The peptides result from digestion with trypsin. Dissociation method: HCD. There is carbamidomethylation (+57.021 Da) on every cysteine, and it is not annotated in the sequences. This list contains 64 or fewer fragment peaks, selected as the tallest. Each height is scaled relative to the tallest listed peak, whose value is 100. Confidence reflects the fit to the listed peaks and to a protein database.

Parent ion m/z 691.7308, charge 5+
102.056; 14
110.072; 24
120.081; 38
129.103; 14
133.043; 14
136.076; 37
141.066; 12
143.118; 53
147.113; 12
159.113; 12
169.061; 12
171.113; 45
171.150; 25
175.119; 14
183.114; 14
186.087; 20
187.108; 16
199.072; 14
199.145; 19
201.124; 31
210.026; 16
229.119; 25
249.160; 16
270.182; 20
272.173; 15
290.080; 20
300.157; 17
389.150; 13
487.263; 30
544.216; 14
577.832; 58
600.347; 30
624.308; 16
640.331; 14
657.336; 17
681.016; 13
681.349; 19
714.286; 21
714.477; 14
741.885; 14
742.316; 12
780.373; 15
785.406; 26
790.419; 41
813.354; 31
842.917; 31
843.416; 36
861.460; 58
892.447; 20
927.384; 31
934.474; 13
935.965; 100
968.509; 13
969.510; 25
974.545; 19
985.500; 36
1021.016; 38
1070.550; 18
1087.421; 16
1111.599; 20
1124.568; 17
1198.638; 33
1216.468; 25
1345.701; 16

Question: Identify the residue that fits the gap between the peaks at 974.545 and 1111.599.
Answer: Difference 137.054, in line with histidine (H) (residue mass 137.059).

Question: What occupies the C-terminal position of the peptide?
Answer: It is arginine (R).

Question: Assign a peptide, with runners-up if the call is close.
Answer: ANEFHDVNCEVVAVSVDSHFSHLAW[Trp->Kynurenin]INTPR (0.90)

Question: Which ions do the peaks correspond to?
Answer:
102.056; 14 Imm-E
110.072; 24 Imm-H
120.081; 38 Imm-F
129.103; 14 unassigned
133.043; 14 Imm-C(cam)
136.076; 37 unassigned
141.066; 12 unassigned
143.118; 53 internal VA-CO
147.113; 12 unassigned
159.113; 12 internal VS-CO
169.061; 12 b2-NH3
171.113; 45 internal VA
171.150; 25 internal VV-CO
175.119; 14 y1
183.114; 14 unassigned
186.087; 20 b2
187.108; 16 internal VS
199.072; 14 unassigned
199.145; 19 internal VV
201.124; 31 internal EV-CO
210.026; 16 unassigned
229.119; 25 internal EV
249.160; 16 unassigned
270.182; 20 internal VVA
272.173; 15 y2
290.080; 20 internal CE
300.157; 17 unassigned
389.150; 13 internal CEV
487.263; 30 y4
544.216; 14 b9++
577.832; 58 unassigned
600.347; 30 y5
624.308; 16 y16+++
640.331; 14 unassigned
657.336; 17 y17+++
681.016; 13 y18+++
681.349; 19 y18+++ M+1
714.286; 21 b6
714.477; 14 unassigned
741.885; 14 y12++
742.316; 12 unassigned
780.373; 15 unassigned
785.406; 26 y13++
790.419; 41 y6
813.354; 31 b7
842.917; 31 y14++
843.416; 36 y22+++
861.460; 58 y7
892.447; 20 y15++
927.384; 31 unassigned
934.474; 13 unassigned
935.965; 100 y16++
968.509; 13 unassigned
969.510; 25 unassigned
974.545; 19 y8
985.500; 36 y17++
1021.016; 38 y18++
1070.550; 18 y19++
1087.421; 16 b9
1111.599; 20 y9
1124.568; 17 unassigned
1198.638; 33 y10
1216.468; 25 b10
1345.701; 16 y11

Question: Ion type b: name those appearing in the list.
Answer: b2, b6, b7, b9 and b10.

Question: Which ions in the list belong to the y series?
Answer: y1, y2, y4, y5, y6, y7, y8, y9, y10, y11, y12, y13, y14, y15, y16, y17, y18, y19 and y22.

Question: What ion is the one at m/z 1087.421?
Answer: That peak, m/z 1087.421, is b9: the first 9 residues (ANEFHDVNC), charge 1+.